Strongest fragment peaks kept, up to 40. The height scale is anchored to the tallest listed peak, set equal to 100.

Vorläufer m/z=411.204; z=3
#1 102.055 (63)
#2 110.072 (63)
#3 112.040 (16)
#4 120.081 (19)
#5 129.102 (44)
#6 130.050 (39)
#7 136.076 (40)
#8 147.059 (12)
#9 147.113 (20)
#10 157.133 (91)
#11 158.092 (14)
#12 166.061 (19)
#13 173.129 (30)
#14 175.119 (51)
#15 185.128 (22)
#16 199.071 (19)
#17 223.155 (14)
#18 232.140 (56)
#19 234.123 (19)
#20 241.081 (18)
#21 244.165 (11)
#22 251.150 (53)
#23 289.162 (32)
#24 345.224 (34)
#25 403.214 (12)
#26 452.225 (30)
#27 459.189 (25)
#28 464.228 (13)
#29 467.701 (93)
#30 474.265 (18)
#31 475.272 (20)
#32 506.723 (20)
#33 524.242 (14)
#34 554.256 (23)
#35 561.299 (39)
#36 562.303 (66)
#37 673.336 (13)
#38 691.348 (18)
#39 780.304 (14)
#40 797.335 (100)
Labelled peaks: 175.12 [y1 +R]; 289.16 [y2 +N]; 452.23 [y3 +Y]; 797.34 [y6 +GNC(+71.04)]; 467.70 [y7++ +H]; 524.24 [y8++ +L]; 185.13 [b2 +AL]; 158.09 [y1-NH3]; 780.30 [y6-NH3]; 459.19 [y7-NH3++]; 157.13 [a2]; 223.16 [int. LH-CO]; 251.15 [int. LH]; 110.07 [imm(H)]; 136.08 [imm(Y)]
Candidate: ALLHGNC(+71.04)YNR
How sure: medium, 70%

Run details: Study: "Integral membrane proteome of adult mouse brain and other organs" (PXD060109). The sample originates from Mus musculus. Recorded for this sample: genotype: wild type; material: skeletal muscle; extract: integral membrane fraction (carbonate-extracted); time: adult. Proteolysis: trypsin.